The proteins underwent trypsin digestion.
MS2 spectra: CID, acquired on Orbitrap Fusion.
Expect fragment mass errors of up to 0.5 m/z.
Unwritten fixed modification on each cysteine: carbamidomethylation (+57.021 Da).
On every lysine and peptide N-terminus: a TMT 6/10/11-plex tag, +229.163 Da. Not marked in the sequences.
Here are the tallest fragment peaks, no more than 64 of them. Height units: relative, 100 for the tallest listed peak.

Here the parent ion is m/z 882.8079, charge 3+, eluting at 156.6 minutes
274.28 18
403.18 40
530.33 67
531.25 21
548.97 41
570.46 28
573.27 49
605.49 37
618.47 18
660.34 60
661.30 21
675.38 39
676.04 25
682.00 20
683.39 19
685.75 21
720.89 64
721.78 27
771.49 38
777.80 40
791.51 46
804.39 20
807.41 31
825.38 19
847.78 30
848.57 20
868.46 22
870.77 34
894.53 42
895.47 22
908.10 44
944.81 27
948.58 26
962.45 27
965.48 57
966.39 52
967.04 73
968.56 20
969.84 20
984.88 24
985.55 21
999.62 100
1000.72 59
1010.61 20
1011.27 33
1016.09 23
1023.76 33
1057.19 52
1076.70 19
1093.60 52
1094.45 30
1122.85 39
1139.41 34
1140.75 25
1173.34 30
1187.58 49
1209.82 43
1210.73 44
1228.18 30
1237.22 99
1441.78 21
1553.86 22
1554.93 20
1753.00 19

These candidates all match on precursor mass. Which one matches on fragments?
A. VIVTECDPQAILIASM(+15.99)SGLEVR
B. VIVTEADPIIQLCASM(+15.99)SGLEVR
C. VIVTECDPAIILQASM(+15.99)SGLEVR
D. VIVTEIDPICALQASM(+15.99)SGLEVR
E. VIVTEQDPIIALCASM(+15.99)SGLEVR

D; VIVTEIDPICALQASM(+15.99)SGLEVR. Matched b and y fragment ions: 9 for A, 10 for B, 11 for C, 13 for D and 9 for E.

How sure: confident
Peak labels:
* 274.28 = y(2)
* 403.18 = y(3)
* 573.27 = y(5)
* 660.34 = y(6)
* 807.41 = y(7)
* 894.53 = y(8)
* 965.48 = y(9)
* 1093.60 = y(10)
* 771.49 = b(5)
* 999.62 = b(7)
* 1209.82 = b(9)
* 720.89 = b(11)++
* 1553.86 = b(12)
* 777.80 = b(12)++
* 1753.00 = b(14)
* 1122.85 = b(19)++
* 1187.58 = b(20)++
* 948.58 = y(9)-NH3
* 1057.19 = b(18)-H2O++
* 868.46 = b(14)-H2O++ or b(14)-NH3++
* 661.30 = y(6) isotope
* 895.47 = y(8) isotope
* 1000.72 = b(7) isotope
* 1094.45 = y(10) isotope
* 1554.93 = b(12) isotope